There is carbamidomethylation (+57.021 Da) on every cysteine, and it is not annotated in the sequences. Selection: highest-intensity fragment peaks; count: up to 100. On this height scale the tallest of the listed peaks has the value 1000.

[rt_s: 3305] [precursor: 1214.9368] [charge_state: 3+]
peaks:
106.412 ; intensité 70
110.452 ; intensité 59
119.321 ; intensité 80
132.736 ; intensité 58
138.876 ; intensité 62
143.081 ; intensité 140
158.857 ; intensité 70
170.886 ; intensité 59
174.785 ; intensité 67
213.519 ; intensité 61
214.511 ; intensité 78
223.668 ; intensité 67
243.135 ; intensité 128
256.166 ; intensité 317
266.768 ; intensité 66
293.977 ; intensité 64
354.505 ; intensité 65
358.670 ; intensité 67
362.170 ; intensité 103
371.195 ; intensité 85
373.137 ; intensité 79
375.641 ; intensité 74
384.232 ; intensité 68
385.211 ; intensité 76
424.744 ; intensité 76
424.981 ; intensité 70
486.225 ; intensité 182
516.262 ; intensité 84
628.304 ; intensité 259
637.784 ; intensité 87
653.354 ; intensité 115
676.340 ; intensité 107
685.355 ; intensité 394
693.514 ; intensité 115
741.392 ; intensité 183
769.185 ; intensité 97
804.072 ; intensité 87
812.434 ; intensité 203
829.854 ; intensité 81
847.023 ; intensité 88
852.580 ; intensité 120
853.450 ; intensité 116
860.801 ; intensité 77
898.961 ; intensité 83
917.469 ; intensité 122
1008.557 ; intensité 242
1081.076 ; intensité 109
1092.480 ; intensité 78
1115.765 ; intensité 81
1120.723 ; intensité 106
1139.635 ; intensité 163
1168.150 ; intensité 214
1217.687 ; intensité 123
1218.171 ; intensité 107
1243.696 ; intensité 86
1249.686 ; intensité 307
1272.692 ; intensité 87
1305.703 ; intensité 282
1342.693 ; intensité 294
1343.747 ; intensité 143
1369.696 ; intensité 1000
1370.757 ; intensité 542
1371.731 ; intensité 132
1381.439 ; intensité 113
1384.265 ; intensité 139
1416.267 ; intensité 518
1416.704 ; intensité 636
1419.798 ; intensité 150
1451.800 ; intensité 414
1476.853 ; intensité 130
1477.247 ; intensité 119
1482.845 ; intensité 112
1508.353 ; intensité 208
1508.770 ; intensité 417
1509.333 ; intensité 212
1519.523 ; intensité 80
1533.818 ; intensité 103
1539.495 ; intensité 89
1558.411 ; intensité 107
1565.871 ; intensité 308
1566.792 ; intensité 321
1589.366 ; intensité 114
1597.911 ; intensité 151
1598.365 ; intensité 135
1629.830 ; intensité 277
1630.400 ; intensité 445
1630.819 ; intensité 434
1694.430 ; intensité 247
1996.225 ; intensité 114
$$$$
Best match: AALEQDLAFWYGPRWQEVIPYTPAM(ox)QRYVK (uncertain, 60%)
Precursor neutral mass: 3641.789 Da
Matched peaks: 1008.557: y8+; 1369.696: y11+; 685.355: y11++; 1342.693: y21++; 1629.830: y26++; 143.081: b2+; 256.166: b3+; 385.211: b4+; 628.304: b6+; 741.392: b7+; 812.434: b8+; 1305.703: y11-CH4SO+; 653.354: y11-CH4SO++; 676.340: y11-H2O++; 371.195: int(LEQ); 373.137: int(EQD); 486.225: int(LEQD)

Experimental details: The biological material was derived from Homo sapiens. Digestion protease: trypsin. Fragmentation type: HCD.